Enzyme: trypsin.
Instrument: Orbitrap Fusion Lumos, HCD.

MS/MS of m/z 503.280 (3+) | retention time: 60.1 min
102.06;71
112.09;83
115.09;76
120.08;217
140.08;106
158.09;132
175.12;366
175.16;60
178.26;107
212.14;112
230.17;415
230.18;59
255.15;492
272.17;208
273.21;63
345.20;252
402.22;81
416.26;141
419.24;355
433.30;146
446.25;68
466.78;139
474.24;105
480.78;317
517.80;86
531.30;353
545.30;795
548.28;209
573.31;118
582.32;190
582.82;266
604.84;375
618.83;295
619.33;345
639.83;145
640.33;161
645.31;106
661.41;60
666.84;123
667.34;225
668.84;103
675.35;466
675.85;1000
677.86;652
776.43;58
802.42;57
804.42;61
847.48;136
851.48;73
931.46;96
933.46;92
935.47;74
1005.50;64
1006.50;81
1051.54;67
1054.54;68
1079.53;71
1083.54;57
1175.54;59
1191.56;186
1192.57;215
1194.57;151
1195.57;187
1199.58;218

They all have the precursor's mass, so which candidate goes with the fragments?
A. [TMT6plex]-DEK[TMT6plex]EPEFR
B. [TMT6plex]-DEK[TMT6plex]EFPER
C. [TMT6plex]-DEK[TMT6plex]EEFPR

C, [TMT6plex]-DEK[TMT6plex]EEFPR. Looking at matched b and y ions, we get 8 for A, 8 for B and 12 for C.

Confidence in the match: 0.99
Fragment annotation:
mz,ion
102.06,Imm-E
112.09,Imm-R-NH3
120.08,Imm-F
158.09,y1-NH3
175.12,y1
230.17,cleaved tag
255.15,y2-NH3
272.17,y2
345.20,b1
402.22,y3-NH3
416.26,b3(2+)
419.24,y3
446.25,a2
474.24,b2
480.78,b4(2+)
517.80,y6(2+)
545.30,b5(2+)
548.28,y4
573.31,y7-H2O(2+)
582.32,y7(2+)
582.82,y7(2+)+i
618.83,b6(2+)
619.33,b6(2+)+i